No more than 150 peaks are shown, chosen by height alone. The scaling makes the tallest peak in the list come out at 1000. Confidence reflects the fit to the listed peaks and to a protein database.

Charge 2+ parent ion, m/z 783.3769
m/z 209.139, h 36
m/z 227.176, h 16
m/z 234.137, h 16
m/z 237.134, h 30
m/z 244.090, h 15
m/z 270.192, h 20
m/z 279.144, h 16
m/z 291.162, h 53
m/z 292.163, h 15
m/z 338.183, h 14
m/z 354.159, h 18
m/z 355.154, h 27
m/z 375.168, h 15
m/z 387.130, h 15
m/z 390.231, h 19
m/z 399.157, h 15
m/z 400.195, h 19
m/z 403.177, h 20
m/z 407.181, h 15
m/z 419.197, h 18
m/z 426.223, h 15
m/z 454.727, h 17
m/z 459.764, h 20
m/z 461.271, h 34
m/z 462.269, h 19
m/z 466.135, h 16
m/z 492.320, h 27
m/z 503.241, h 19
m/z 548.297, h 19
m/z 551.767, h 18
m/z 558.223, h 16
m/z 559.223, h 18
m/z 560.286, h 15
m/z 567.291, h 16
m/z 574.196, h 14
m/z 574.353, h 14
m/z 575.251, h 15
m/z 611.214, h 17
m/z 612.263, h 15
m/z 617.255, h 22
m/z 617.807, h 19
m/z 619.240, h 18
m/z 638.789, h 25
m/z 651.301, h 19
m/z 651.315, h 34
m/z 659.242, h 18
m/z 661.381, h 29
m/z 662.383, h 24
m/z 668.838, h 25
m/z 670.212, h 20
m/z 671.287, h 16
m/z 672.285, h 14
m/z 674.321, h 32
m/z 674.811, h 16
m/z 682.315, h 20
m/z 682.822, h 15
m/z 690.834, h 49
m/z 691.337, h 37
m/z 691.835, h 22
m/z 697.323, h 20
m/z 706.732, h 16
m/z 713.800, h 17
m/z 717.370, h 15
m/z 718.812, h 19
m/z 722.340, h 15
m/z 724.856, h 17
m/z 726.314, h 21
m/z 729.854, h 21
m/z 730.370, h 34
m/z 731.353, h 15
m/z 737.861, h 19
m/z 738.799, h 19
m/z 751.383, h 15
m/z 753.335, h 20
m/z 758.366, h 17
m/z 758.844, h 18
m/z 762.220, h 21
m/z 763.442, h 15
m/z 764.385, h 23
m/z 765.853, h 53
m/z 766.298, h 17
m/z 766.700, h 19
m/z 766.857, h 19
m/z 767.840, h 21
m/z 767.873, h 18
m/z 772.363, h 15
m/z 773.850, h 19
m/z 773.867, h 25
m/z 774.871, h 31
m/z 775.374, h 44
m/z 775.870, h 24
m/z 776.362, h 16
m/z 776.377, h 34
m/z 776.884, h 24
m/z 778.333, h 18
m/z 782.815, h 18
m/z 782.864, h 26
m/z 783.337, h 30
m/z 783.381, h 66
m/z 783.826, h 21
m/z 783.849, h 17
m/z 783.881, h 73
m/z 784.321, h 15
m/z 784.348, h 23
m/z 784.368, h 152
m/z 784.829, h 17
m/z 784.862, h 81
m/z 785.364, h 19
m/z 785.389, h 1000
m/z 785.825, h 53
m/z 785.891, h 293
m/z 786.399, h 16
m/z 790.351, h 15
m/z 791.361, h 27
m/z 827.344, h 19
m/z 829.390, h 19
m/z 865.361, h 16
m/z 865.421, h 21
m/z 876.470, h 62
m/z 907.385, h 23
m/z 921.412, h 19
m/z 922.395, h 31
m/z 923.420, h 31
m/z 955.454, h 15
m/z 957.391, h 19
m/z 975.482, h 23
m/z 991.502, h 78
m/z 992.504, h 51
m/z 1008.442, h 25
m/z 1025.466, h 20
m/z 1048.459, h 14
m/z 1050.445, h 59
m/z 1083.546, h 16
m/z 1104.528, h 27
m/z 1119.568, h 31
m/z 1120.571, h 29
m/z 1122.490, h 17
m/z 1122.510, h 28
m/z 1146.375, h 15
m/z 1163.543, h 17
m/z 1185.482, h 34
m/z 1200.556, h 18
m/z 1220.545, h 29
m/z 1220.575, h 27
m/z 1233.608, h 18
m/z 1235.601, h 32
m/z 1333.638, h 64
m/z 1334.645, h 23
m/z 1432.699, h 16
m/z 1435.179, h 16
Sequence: ANFNQDNTSLAVGSK
Reliability: very likely
Lower-ranked matches: none
PTMs: none; Molecular formula: C65H104N20O25; Calculated monoisotopic mass: 1564.7481 Da; Cleavages seen: 10 of 14; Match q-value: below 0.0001; Taxon: Homo sapiens; Order not fixed by the main ion series: A1-N2, N7-T8, G13-K15
Fragment annotation:
- 291.162: y3
- 390.231: y4
- 461.271: y5
- 574.353: y6
- 661.381: y7
- 876.470: y9
- 991.502: y10
- 1119.568: y11
- 560.286: y11^2
- 1233.608: y12
- 690.834: y13^2
- 575.251: b5
- 551.767: y11-NH3^2
- 682.315: y13-NH3^2
- 558.223: b5-NH3
- 774.871: precursor-NH3^2
- 292.163: y3 13C
- 662.383: y7 13C
- 682.822: y13-NH3^2 13C
- 691.337: y13^2 13C
- 691.835: y13^2 13C2
- 775.374: precursor-NH3^2 13C
- 775.870: precursor-NH3^2 13C2
- 776.377: precursor-NH3^2 13C3
- 992.504: y10 13C
- 1120.571: y11 13C

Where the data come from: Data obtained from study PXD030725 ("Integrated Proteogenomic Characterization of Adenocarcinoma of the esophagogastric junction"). This one is from Homo sapiens. Recorded for this sample: material: esophagogastric junction tissue. The digesting enzyme was trypsin. Instrument used: autoflex.